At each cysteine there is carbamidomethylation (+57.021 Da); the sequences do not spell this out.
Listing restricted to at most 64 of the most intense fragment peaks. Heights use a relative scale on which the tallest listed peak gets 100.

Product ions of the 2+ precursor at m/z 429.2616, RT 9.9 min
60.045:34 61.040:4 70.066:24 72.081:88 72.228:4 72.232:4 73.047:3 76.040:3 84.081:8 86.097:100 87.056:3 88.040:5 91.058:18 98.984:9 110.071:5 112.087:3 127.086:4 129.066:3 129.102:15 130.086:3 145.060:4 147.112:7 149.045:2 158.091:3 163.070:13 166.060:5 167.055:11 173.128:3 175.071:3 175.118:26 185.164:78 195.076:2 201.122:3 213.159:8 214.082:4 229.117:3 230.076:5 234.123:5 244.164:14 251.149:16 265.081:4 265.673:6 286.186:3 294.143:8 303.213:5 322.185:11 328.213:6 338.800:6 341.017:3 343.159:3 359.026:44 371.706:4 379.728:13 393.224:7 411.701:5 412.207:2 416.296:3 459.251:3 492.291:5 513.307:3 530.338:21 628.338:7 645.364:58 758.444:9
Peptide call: VIDNLKR (99%)
Chemical formula: C37H68N12O11
Error: -5.1 ppm
Bonds covered: 6 of 6
Protein match: Multidrug efflux system protein (NITMOv2_0025, A0A0K2G6J6)
Observed mass: 856.509 Da
Order not fixed by the main ion series: none
Fragment matches: 72.081 (Imm-V), 84.081 (Imm-K-NH3), 86.097 (Imm-L/I), 87.056 (Imm-N), 88.040 (Imm-D), 112.087 (Imm-R-NH3), 158.091 (y1-NH3), 175.118 (y1), 185.164 (a2), 201.122 (internal-ID-CO), 213.159 (b2), 229.117 (internal-ID), 230.076 (internal-DN), 265.673 (y4²⁺), 286.186 (y2-NH3), 303.213 (y2), 343.159 (internal-IDN), 379.728 (y6²⁺), 416.296 (y3), 513.307 (y4-NH3), 530.338 (y4), 628.338 (y5-NH3), 645.364 (y5), 758.444 (y6)

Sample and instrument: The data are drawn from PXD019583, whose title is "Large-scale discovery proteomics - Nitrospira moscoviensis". Material from Nitrospira moscoviensis was analysed. Sample conditions: run type: fraction series; strain: M-1; genome: NZ_CP011801.1; material: cells; medium: NOB mineral salts medium with nitrite; setting: membrane bioreactor, steady state; extract: soluble protein fraction, high pH reversed-phase fractionated; fraction: high pH fraction 8. Protease: trypsin. Acquisition was done on Q Exactive.